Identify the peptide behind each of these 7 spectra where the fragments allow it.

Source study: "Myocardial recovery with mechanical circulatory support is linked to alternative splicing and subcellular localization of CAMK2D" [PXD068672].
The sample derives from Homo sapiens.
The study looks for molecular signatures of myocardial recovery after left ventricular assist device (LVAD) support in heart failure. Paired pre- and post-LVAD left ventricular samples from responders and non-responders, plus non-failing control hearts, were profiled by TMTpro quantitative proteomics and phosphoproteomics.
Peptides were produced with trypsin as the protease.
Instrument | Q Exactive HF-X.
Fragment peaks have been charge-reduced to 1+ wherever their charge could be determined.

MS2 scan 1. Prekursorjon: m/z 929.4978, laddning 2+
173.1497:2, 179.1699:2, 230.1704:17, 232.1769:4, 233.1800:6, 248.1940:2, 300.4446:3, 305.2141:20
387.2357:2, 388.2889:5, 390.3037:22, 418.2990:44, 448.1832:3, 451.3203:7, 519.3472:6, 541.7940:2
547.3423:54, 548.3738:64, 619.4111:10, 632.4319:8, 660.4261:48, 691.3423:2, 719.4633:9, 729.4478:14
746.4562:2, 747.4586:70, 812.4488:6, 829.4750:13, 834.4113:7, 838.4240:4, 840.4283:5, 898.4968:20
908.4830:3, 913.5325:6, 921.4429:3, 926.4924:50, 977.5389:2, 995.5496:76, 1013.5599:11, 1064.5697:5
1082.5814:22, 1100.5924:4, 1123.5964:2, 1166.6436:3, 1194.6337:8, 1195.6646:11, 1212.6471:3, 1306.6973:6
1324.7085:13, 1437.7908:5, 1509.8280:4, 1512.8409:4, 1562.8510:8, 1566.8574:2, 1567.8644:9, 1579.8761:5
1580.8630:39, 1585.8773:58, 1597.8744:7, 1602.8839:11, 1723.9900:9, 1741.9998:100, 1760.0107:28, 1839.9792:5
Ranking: none found

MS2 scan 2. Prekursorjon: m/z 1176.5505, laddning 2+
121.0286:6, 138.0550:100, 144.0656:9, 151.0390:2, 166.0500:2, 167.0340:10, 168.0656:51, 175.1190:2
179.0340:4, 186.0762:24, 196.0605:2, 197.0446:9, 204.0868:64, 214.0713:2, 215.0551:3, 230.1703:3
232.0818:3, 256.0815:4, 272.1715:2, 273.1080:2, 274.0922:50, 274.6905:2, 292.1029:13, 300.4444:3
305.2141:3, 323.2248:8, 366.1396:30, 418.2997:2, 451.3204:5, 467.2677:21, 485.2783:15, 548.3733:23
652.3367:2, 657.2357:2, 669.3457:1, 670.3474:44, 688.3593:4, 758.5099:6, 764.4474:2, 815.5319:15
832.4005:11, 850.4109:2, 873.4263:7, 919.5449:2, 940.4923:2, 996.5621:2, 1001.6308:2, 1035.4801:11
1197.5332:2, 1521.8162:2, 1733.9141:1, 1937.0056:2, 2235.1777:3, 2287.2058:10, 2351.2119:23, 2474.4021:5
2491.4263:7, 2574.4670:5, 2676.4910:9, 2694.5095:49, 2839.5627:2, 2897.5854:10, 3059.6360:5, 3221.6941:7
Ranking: unidentified

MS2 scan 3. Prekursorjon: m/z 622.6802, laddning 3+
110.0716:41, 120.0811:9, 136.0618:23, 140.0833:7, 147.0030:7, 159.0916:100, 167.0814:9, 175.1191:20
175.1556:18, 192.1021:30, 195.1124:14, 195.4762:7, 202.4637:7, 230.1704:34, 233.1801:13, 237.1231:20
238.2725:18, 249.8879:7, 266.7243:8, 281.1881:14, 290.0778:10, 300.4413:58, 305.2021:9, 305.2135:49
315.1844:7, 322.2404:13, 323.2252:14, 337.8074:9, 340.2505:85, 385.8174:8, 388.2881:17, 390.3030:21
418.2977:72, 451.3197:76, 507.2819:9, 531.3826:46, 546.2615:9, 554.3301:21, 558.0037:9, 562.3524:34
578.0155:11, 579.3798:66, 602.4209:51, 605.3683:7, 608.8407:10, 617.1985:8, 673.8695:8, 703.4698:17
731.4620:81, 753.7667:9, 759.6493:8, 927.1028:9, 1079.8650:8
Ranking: no confident match

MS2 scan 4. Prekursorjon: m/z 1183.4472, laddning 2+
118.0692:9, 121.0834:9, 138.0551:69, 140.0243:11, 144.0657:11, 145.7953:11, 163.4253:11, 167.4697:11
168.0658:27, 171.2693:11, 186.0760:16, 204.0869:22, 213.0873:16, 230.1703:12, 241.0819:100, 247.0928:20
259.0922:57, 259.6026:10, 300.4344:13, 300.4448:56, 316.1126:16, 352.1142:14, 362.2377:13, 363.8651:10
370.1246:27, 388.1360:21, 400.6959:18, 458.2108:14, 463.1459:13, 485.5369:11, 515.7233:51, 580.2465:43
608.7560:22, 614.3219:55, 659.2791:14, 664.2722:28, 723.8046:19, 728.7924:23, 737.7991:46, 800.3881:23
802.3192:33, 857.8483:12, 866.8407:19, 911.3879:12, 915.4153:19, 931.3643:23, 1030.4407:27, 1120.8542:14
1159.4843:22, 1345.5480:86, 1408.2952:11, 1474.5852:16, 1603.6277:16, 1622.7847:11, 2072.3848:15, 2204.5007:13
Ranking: no reliable match

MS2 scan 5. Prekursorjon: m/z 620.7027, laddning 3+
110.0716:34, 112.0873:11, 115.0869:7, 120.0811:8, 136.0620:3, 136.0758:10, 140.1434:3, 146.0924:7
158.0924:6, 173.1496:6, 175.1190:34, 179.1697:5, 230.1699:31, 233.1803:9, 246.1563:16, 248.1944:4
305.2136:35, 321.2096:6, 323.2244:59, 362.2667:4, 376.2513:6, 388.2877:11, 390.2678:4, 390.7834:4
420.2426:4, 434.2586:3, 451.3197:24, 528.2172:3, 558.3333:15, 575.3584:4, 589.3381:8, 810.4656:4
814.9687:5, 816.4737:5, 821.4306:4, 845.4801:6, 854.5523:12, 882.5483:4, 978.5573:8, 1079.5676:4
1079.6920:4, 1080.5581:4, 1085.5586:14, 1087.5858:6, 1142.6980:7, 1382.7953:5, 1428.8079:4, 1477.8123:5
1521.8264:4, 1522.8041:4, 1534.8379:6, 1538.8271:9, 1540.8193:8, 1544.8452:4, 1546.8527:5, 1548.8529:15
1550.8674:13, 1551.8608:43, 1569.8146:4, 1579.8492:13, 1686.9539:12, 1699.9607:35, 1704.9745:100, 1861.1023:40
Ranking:
1. (tmtpro)-NRPPLPAGTNSK(tmtpro) | uncertain
Ion assignments:
110.0716:34 ?, 112.0873:11 immonium R-NH3, 115.0869:7 ?, 120.0811:8 ?, 136.0620:3 ?, 136.0758:10 ?, 140.1434:3 ?, 146.0924:7 ?
158.0924:6 ?, 173.1496:6 ?, 175.1190:34 ?, 179.1697:5 ?, 230.1699:31 ?, 233.1803:9 ?, 246.1563:16 ?, 248.1944:4 ?
305.2136:35 cleaved tag, 321.2096:6 ?, 323.2244:59 ?, 362.2667:4 ?, 376.2513:6 ?, 388.2877:11 ?, 390.2678:4 ?, 390.7834:4 ?
420.2426:4 ?, 434.2586:3 ?, 451.3197:24 y1, 528.2172:3 ?, 558.3333:15 b2-NH3, 575.3584:4 b2, 589.3381:8 ?, 810.4656:4 y5
814.9687:5 ?, 816.4737:5 ?, 821.4306:4 ?, 845.4801:6 ?, 854.5523:12 a5, 882.5483:4 b5, 978.5573:8 y7, 1079.5676:4 ?
1079.6920:4 ?, 1080.5581:4 ?, 1085.5586:14 ?, 1087.5858:6 ?, 1142.6980:7 ?, 1382.7953:5 ?, 1428.8079:4 ?, 1477.8123:5 ?
1521.8264:4 ?, 1522.8041:4 ?, 1534.8379:6 ?, 1538.8271:9 ?, 1540.8193:8 ?, 1544.8452:4 ?, 1546.8527:5 ?, 1548.8529:15 ?
1550.8674:13 ?, 1551.8608:43 ?, 1569.8146:4 ?, 1579.8492:13 ?, 1686.9539:12 ?, 1699.9607:35 ?, 1704.9745:100 ?, 1861.1023:40 ?

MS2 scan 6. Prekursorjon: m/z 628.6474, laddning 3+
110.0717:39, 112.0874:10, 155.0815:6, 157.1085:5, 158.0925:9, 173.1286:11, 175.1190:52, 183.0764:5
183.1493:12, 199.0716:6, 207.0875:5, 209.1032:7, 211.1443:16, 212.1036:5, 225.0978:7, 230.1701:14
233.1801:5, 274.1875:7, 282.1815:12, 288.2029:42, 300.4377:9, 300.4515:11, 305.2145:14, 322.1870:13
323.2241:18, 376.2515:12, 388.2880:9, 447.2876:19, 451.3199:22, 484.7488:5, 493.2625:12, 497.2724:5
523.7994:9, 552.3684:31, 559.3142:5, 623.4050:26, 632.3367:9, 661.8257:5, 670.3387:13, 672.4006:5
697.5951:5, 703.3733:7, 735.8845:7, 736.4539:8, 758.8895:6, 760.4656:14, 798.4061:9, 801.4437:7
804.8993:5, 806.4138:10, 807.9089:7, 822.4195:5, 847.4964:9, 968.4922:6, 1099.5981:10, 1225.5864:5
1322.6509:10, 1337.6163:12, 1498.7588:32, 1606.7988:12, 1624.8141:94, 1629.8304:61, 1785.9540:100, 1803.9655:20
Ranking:
1. (tmtpro)-AAPAGEGS(ph)RAGASELR | probable
Precursor mass error: -1.0 ppm
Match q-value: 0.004
Ion assignments:
110.0717:39 ?, 112.0874:10 immonium R-NH3, 155.0815:6 ?, 157.1085:5 y1-H2O, 158.0925:9 y1-NH3, 173.1286:11 ?, 175.1190:52 y1, 183.0764:5 ?
183.1493:12 ?, 199.0716:6 ?, 207.0875:5 ?, 209.1032:7 ?, 211.1443:16 ?, 212.1036:5 ?, 225.0978:7 ?, 230.1701:14 ?
233.1801:5 ?, 274.1875:7 ?, 282.1815:12 ?, 288.2029:42 y2, 300.4377:9 ?, 300.4515:11 ?, 305.2145:14 cleaved tag, 322.1870:13 ?
323.2241:18 ?, 376.2515:12 b1, 388.2880:9 ?, 447.2876:19 b2, 451.3199:22 ?, 484.7488:5 ?, 493.2625:12 y10-H3PO4(2+), 497.2724:5 ?
523.7994:9 ?, 552.3684:31 ?, 559.3142:5 ?, 623.4050:26 ?, 632.3367:9 y6, 661.8257:5 ?, 670.3387:13 y14-H3PO4(2+), 672.4006:5 b5
697.5951:5 ?, 703.3733:7 y7, 735.8845:7 ?, 736.4539:8 ?, 758.8895:6 ?, 760.4656:14 ?, 798.4061:9 ?, 801.4437:7 b6
804.8993:5 ?, 806.4138:10 ?, 807.9089:7 ?, 822.4195:5 ?, 847.4964:9 ?, 968.4922:6 ?, 1099.5981:10 ?, 1225.5864:5 ?
1322.6509:10 ?, 1337.6163:12 ?, 1498.7588:32 b14-H3PO4, 1606.7988:12 ?, 1624.8141:94 ?, 1629.8304:61 ?, 1785.9540:100 ?, 1803.9655:20 ?

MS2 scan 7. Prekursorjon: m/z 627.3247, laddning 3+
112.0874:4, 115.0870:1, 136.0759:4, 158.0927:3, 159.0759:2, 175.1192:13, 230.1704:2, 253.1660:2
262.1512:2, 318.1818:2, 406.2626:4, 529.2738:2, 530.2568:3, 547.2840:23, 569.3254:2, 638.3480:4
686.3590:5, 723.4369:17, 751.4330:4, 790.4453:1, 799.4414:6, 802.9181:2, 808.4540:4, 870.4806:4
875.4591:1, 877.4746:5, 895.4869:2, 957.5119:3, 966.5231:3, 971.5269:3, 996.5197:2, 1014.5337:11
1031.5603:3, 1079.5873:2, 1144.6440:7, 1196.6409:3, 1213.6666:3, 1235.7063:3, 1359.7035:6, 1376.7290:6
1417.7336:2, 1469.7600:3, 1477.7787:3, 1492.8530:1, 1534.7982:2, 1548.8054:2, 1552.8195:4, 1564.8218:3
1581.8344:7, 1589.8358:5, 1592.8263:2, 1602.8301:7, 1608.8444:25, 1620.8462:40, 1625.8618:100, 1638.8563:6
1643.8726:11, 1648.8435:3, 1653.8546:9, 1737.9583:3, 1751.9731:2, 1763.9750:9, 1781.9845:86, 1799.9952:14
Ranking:
1. (tmtpro)-TYS(ph)LGSALRPSTSR | secure
Precursor mass error: -0.1 ppm
Ion assignments:
112.0874:4 immonium R-NH3, 115.0870:1 ?, 136.0759:4 immonium Y, 158.0927:3 y1-NH3, 159.0759:2 ?, 175.1192:13 y1, 230.1704:2 ?, 253.1660:2 ?
262.1512:2 y2, 318.1818:2 ?, 406.2626:4 b1, 529.2738:2 y5-H2O, 530.2568:3 y5-NH3, 547.2840:23 y5, 569.3254:2 b2, 638.3480:4 b3-H3PO4
686.3590:5 y6-NH3, 723.4369:17 ?, 751.4330:4 b4-H3PO4, 790.4453:1 ?, 799.4414:6 y7-NH3, 802.9181:2 ?, 808.4540:4 b5-H3PO4, 870.4806:4 y8-NH3
875.4591:1 ?, 877.4746:5 ?, 895.4869:2 b6-H3PO4, 957.5119:3 y9-NH3, 966.5231:3 b7-H3PO4, 971.5269:3 ?, 996.5197:2 ?, 1014.5337:11 y10-NH3
1031.5603:3 y10, 1079.5873:2 ?, 1144.6440:7 y11, 1196.6409:3 ?, 1213.6666:3 y12-H3PO4, 1235.7063:3 b9-H3PO4, 1359.7035:6 ?, 1376.7290:6 y13-H3PO4
1417.7336:2 ?, 1469.7600:3 ?, 1477.7787:3 ?, 1492.8530:1 ?, 1534.7982:2 ?, 1548.8054:2 ?, 1552.8195:4 ?, 1564.8218:3 ?
1581.8344:7 ?, 1589.8358:5 ?, 1592.8263:2 ?, 1602.8301:7 ?, 1608.8444:25 ?, 1620.8462:40 ?, 1625.8618:100 ?, 1638.8563:6 ?
1643.8726:11 ?, 1648.8435:3 ?, 1653.8546:9 ?, 1737.9583:3 ?, 1751.9731:2 ?, 1763.9750:9 ?, 1781.9845:86 ?, 1799.9952:14 ?